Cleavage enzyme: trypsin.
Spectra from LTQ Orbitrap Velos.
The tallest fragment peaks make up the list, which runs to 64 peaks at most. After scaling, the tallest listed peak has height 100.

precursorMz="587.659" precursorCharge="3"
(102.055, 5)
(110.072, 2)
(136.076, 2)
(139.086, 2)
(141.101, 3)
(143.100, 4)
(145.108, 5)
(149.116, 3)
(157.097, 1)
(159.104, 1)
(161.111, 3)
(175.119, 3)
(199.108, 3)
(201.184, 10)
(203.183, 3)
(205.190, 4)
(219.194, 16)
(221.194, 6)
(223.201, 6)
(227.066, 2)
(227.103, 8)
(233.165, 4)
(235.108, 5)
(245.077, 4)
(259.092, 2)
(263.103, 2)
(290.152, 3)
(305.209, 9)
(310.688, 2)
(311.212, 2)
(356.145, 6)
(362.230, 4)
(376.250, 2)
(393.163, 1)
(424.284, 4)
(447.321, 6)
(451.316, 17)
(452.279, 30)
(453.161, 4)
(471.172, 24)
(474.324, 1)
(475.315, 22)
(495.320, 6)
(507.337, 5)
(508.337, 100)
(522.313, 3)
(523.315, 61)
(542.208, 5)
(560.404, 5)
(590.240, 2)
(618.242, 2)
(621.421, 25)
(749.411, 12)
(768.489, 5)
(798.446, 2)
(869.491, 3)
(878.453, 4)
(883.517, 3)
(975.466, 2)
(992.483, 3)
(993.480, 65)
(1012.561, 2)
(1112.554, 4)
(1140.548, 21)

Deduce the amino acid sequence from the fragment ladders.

Converting the precursor at m/z 587.659 (3+) to neutral mass gives 1759.955 Da.

y series, read from the C-terminus, beginning at water plus a proton (19.018):
y1 451.316: +432.298 = K(+304.21)
y2 508.337: +57.021 = G
y3 621.421: +113.084 = L/I
y4 768.489: +147.068 = F
y5 883.517: +115.028 = D
y6 1012.561: +129.044 = E
Taking the last y ion from MH+ leaves 748.40 = a stretch that the mass alone does not identify

b series from the N-terminal end, starting value H+ (1.007):
b1 452.279: +451.272 = F with the terminal +304.21
b2 523.315: +71.036 = A
b4 749.411: +226.096 = a gap that may be E + P (this step gives no order)
b5 878.453: +129.042 = E
b6 993.480: +115.027 = D
b7 1140.548: +147.068 = F
Last b ion to MH+ minus water: 602.40 = a stretch that the mass alone does not identify

Putting the steps together: (+304.21)-FA<226.096>EDFLGK(+304.21). This is not a full sequence. I and L are not distinguished.

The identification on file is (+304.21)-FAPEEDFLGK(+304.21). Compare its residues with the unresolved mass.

The gap of 226.096 is PE, calculated 226.095.
Total: 1759.961 Da calculated, 1759.955 Da from the precursor.

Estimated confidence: 99%
Peak identities: 451.316 [y1]; 508.337 [y2]; 621.421 [y3]; 311.212 [y3^2]; 768.489 [y4]; 883.517 [y5]; 1012.561 [y6]; 452.279 [b1]; 523.315 [b2]; 749.411 [b4]; 878.453 [b5]; 993.480 [b6]; 1140.548 [b7]; 975.466 [b6-H2O]; 424.284 [a1]; 495.320 [a2]; 1112.554 [a7]; 199.108 [PE-CO internal]; 227.066 [ED-H2O internal]; 227.103 [PE internal]; 235.108 [DF-CO internal]; 245.077 [ED internal]; 259.092 [EE internal]; 263.103 [DF internal]; 356.145 [PEE internal]; 471.172 [PEED internal]; 618.242 [PEEDF internal]; 102.055 [immonium E]; 305.209 [tag ion]